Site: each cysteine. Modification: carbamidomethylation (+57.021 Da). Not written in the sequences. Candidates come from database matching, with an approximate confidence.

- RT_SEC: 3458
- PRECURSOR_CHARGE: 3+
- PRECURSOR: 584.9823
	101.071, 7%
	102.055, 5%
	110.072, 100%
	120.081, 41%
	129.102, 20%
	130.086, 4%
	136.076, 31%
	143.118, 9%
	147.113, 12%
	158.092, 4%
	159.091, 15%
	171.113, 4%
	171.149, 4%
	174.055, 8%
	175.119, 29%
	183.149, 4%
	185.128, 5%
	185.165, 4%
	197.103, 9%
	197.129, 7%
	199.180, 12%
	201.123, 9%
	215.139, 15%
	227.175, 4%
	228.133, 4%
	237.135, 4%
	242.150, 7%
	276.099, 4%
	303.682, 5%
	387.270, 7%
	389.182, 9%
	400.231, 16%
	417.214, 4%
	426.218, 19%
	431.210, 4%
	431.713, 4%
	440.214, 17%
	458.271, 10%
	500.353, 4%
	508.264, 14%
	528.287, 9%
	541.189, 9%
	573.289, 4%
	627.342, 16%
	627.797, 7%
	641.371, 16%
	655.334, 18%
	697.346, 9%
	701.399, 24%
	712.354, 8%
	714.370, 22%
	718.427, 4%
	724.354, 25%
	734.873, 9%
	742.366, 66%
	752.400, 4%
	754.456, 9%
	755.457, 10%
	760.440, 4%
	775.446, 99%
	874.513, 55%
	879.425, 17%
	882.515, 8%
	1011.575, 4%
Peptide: RGFFFSHVGW(+31.99)LLVR
Estimated confidence: fairly high
Alternatives: n/a
Mods: dioxidation on W10
Calculated monoisotopic mass: 1751.9260 Da
Precursor error: -0.5 ppm
Intensity explained: 66%
Peak identities:
m/z 110.072: imm H
m/z 775.446: y6
m/z 742.366: b6
m/z 874.513: y7
m/z 120.081: imm F
m/z 175.119: y1
m/z 724.354: b6-H2O
m/z 701.399: y5-NH3
m/z 714.370: a6
m/z 655.334: b5
m/z 879.425: b7
m/z 440.214: b7^2
m/z 627.342: a5
m/z 159.091: imm W
m/z 508.264: b4
m/z 199.180: internal LL-CO
m/z 389.182: internal GW(+31.99)L
m/z 197.103: b2-NH3
m/z 387.270: y3
m/z 227.175: internal LL
m/z 431.713: b7-H2O^2 isotope
m/z 237.135: internal HV
m/z 718.427: y5
m/z 276.099: internal GW(+31.99)
m/z 431.210: b7-H2O^2
m/z 158.092: y1-NH3
m/z 500.353: y4
m/z 1011.575: y8

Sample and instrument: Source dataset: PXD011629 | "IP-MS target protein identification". Sample conditions: material: SDS-PAGE gel band of immunoprecipitate; treatment: immunoprecipitation with monoclonal antibody; extract: antibody pull-down, in-gel digest. The protease here was trypsin. Fragmentation technique: HCD.